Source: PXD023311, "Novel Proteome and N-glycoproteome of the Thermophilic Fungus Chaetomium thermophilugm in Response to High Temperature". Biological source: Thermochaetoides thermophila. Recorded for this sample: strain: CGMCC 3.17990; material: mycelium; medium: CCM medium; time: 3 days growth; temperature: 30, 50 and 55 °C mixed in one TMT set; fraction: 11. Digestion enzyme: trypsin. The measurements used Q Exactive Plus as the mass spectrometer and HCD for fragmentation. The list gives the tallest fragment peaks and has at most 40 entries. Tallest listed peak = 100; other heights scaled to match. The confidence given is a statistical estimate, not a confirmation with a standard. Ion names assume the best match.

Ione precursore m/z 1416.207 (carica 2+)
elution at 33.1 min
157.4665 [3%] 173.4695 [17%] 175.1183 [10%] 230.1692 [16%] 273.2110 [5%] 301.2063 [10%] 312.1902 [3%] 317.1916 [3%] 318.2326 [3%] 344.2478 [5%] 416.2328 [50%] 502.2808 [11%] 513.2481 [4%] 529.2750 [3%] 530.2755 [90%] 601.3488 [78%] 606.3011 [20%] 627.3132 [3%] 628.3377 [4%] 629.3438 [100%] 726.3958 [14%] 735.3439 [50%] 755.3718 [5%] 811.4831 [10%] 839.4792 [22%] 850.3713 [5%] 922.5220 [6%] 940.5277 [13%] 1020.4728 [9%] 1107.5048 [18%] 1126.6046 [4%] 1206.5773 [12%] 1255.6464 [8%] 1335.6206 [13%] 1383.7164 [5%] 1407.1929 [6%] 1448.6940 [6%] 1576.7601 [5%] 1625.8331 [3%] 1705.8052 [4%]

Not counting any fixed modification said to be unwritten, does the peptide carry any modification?
Yes. Modification(s): a TMT 6/10/11-plex tag on the N-terminus.

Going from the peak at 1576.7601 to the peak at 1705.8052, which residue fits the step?
Measured gap 129.0451 versus residue mass 129.0426: a match to glutamate (E).

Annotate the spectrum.
175.1183 [y1 +R] | 317.1916 [y3 +AA] | 606.3011 [y6 +GMT] | 735.3439 [y7 +E] | 850.3713 [y8 +D] | 1020.4728 [y10 +GL] | 1107.5048 [y11 +S] | 1206.5773 [y12 +V] | 1335.6206 [y13 +E] | 1448.6940 [y14 +I] | 1576.7601 [y15 +Q] | 1705.8052 [y16 +E] | 301.2063 [b1 +[+229.1629]-A] | 416.2328 [b2 +D] | 530.2755 [b3 +N] | 629.3438 [b4 +V] | 726.3958 [b5 +P] | 839.4792 [b6 +I] | 940.5277 [b7 +T] | 1126.6046 [b8 +W] | 1255.6464 [b9 +E] | 1383.7164 [b10 +Q] | 1625.8331 [b12 +IE] | 513.2481 [b3-NH3] | 922.5220 [b7-H2O] | 273.2110 [a1] | 502.2808 [a3] | 601.3488 [a4] | 811.4831 [a6] | 1407.1929 [precursor-H2O²⁺] | 312.1902 [int(PIT)] | 627.3132 [int(PITWE)] | 755.3718 [int(PITWEQ)] | 230.1692 [cleaved tag]

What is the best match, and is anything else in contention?
  [+229.1629]-ADNVPITWEQIEVSGLDEGMTAAR	99%